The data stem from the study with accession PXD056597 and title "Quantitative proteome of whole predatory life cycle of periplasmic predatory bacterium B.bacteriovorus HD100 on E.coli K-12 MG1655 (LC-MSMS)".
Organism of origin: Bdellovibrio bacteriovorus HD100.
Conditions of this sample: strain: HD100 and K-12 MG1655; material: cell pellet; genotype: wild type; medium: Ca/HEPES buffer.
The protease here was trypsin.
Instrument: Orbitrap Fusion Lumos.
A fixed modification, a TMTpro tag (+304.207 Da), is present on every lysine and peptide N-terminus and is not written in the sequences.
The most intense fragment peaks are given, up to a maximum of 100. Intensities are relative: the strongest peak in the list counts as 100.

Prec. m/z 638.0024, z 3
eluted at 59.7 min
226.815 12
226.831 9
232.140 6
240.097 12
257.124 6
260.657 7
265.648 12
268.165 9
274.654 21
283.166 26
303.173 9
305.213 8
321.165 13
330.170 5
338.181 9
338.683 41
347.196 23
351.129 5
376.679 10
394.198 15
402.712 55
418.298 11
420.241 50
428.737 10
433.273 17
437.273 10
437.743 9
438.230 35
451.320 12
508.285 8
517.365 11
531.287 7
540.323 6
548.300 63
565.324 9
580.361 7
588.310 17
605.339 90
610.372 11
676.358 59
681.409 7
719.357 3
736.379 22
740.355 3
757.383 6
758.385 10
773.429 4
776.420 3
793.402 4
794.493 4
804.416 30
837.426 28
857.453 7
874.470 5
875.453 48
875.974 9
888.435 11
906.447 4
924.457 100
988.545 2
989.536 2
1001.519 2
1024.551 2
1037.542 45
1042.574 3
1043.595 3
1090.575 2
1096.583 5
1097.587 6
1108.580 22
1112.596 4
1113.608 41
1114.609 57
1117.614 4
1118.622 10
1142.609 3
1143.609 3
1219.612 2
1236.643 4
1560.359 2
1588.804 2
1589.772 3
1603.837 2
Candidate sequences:
  DQQQAISTMPGIYR: firm, 99%
Modified residues: only the fixed ones; Elemental formula: C76[13C]7H135N21[15N]2O26S; Calculated mass: 1910.9845 Da; Mass error: +0.5 ppm; Intensity explained: 50%; Bonds covered: 11 of 13; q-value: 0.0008; Organism: Bdellovibrio bacteriovorus; Measured neutral mass: 1910.985 Da; Residues the ladder does not order: G11-I12, Y13-R14
Fragment matches: 257.124 [int. QQ], 268.165 [int. PGI], 303.173 [y5(2+)], 305.213 [whole tag], 338.181 [y2], 420.241 [b1], 508.285 [y4], 548.300 [b2], 588.310 [y5-17], 605.339 [y5], 676.358 [b3], 719.357 [y6-17], 736.379 [y6], 776.420 [a4], 804.416 [b4], 837.426 [y7], 875.453 [b5], 906.447 [y8-18], 924.457 [y8], 988.545 [b6], 1037.542 [y9], 1090.575 [y10-18], 1108.580 [y10], 1219.612 [y11-17], 1236.643 [y11]